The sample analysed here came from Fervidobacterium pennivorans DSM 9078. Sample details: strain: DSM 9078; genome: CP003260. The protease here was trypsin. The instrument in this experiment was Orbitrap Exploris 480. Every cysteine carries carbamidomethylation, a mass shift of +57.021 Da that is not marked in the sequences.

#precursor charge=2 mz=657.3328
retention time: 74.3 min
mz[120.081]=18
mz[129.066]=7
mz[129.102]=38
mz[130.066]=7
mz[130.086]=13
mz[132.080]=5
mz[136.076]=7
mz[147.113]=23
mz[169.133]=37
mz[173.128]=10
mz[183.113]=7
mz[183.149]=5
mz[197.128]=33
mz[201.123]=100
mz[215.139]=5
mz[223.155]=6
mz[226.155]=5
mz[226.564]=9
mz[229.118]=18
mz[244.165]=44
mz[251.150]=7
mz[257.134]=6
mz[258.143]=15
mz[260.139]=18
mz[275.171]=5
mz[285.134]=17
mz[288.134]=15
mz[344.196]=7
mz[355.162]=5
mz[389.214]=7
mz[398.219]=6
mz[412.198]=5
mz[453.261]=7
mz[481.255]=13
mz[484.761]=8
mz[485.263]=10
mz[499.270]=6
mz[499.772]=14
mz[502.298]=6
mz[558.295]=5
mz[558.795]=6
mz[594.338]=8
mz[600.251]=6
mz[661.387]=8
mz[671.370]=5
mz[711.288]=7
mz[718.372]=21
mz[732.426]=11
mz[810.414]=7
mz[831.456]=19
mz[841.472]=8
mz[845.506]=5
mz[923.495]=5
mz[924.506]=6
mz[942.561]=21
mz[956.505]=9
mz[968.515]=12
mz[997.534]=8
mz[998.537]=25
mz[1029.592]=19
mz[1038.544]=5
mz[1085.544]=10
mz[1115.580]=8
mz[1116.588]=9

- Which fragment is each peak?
  129.102 → y1-H2O
130.086 → y1-NH3
147.113 → y1
201.123 → a2
226.155 → y2-H2O
229.118 → b2
244.165 → y2
671.370 → y6
841.472 → y8
956.505 → y9
1085.544 → y10

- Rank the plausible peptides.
  DIEDGLENAIPK - very strong